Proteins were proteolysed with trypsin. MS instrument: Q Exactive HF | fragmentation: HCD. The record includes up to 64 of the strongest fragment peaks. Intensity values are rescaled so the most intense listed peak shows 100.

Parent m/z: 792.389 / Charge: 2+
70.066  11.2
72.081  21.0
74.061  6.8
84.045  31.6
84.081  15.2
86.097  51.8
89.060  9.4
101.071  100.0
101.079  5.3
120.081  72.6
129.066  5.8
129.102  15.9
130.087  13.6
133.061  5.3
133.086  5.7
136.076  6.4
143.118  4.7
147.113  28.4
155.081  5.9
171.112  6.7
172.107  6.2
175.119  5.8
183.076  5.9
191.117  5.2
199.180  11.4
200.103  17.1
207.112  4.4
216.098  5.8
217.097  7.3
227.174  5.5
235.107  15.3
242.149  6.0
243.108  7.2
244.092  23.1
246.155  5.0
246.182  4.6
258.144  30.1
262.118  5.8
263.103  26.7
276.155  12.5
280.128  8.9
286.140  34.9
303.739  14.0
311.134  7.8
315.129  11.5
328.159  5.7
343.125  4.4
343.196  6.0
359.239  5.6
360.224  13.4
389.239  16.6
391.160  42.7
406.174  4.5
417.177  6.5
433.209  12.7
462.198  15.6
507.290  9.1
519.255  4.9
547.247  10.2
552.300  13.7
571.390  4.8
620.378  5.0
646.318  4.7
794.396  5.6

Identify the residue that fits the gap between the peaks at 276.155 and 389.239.
It works out to 113.084, which fits leucine or isoleucine (L/I) (residue mass 113.084).

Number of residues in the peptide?
Residues: 13.

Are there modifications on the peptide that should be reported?
No reportable modification.

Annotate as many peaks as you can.
147.11 is y1 +K, 276.16 is y2 +E, 389.24 is y3 +L, 552.30 is y4 +Y, 794.40 is y6 +NQ, 263.10 is b2 +FD, 391.16 is b3 +Q, 462.20 is b4 +A, 129.10 is y1-H2O, 130.09 is y1-NH3, 258.14 is y2-H2O, 235.11 is a2, 315.13 is int DQA, 328.16 is int QAQ, 406.17 is int NQY, 519.26 is int LNQY, 84.05 is E-H2O immonium, 84.08 is K-NH3 immonium, 86.10 is L/I immonium, 101.07 is Q immonium, 120.08 is F immonium, 136.08 is Y immonium

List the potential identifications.
* FDQAQSLNQYLEK [0.99]

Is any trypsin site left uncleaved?
None.

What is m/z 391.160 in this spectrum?
Peak at m/z 391.160, assigned b3: the first 3 residues (FDQ), charge 1+.

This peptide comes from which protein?
YhaN AAA domain-containing protein (FTRO_0021380, A0A3F3HD73), residues 198 to 210; the same sequence is also encoded elsewhere (other genes: 1).

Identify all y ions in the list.
y1, y2, y3, y4 and y6.